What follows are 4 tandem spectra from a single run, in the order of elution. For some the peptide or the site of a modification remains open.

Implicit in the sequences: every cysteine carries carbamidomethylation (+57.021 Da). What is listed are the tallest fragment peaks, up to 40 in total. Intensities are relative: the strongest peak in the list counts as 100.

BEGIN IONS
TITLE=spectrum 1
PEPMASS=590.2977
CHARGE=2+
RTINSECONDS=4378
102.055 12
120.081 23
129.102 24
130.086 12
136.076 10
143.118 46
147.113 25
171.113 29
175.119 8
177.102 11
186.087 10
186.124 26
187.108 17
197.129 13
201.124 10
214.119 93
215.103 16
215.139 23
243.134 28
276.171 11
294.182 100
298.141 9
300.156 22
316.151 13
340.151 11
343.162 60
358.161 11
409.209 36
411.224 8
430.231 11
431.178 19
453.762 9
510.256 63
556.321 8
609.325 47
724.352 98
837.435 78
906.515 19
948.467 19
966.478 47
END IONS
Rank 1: (+43.01)-GLEIDVTDFK
Conf.: strong, 85%
Fragment assignments:
294.182  y2
724.352  y6
214.119  b2
837.435  y7
510.256  y4
343.162  b3
609.325  y5
966.478  y8
409.209  y3
243.134  internal-LE
186.124  a2
147.113  y1
129.102  y1-H2O
120.081  immonium F
215.139  internal-LE-CO
948.467  y8-H2O
431.178  internal-DVTD
187.108  internal-DV-CO
215.103  internal-DV
316.151  internal-DVT
102.055  immonium E
130.086  y1-NH3
340.151  internal-EID-H2O
358.161  internal-EID
276.171  y2-H2O
201.124  internal-VT
298.141  internal-DVT-H2O

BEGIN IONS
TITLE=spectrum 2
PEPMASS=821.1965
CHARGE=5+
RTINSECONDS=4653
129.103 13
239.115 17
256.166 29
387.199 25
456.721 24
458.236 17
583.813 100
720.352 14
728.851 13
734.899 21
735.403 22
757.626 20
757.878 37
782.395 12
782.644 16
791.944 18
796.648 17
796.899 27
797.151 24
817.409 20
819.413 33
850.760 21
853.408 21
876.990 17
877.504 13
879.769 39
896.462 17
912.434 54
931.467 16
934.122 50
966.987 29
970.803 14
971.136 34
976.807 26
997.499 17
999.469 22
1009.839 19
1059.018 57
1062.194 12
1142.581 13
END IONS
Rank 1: THTIAINNANTFQHQLGALGCSANPINNQSPGNWAPDR with an M+2 precursor
Conf.: very weak, 30%
Next best: THTIAINNANTFQHQLGALGCSAN(+0.98)PINNQSPGNWAPDR with an M+1 precursor, very weak, 10%; THTIAINNANTFQHQLGALGCSANPINN(+0.98)QSPGNWAPDR with an M+1 precursor, very weak, 10%; THTIAINNANTFQHQLGALGCSANPIN(+0.98)NQSPGNWAPDR with an M+1 precursor, very weak, 10%
Fragment assignments for the first candidate:
912.434  y8
966.987  b18²⁺
387.199  y3
456.721  y8²⁺
999.469  y9
239.115  b2
458.236  y4
931.467  b17²⁺
782.395  b14²⁺

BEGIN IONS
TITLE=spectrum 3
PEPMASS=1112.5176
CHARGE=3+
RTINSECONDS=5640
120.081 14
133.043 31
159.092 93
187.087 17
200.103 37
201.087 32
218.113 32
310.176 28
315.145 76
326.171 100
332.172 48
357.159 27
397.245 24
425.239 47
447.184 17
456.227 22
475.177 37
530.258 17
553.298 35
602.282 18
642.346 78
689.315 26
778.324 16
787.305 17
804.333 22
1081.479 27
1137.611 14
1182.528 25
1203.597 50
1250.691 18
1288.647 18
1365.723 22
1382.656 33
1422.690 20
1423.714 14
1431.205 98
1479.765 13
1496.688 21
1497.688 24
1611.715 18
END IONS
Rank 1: AGWCPGMAVPTRIDVLN(+0.98)NSLTGSTFSYEYK
Conf.: weak, 55%
Next best: AGWCPGMAVPTRIDVLNN(+0.98)SLTGSTFSYEYK, very weak, 35%
Fragment assignments for the first candidate:
1431.205  y26²⁺
159.092  immonium W
315.145  b3
1203.597  y21²⁺
475.177  b4
1382.656  y12
133.043  immonium C(cam)
310.176  y2
1081.479  y9
357.159  internal-PGMA
689.315  y5
1182.528  y10
1497.688  y13 isotope
456.227  internal-PGMAV
1496.688  y13
1422.690  y26-NH3²⁺
1288.647  y23²⁺
1611.715  y14
602.282  y4
447.184  a4
120.081  immonium F

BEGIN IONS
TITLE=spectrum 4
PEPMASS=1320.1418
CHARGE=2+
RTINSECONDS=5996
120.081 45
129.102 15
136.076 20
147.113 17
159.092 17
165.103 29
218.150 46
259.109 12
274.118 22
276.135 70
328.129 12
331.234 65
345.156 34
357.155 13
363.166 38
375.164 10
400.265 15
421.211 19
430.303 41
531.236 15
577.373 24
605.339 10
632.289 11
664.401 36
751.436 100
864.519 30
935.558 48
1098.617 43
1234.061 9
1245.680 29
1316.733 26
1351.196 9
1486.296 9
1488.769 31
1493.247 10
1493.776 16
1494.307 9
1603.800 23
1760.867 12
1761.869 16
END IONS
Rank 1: FQSWTNNGTN(+0.98)GDAFYAISSFVIAK
Conf.: strong, 85%
Fragment assignments:
751.436  y7
276.135  b2
331.234  y3
935.558  y9
218.150  y2
120.081  immonium F
1098.617  y10
430.303  y4
363.166  b3
664.401  y6
345.156  b3-H2O
1488.769  y14
864.519  y8
1245.680  y11
1316.733  y12
577.373  y5
1603.800  y15
274.118  internal-SW
136.076  immonium Y
421.211  internal-SSFV
159.092  immonium W
147.113  y1
1761.869  y17
531.236  b4-H2O
129.102  y1-H2O
357.155  internal-SWT-H2O
259.109  b2-NH3
632.289  b5-H2O
375.164  internal-SWT

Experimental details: Proteolysis was carried out with trypsin. These spectra were measured on LTQ Orbitrap Velos.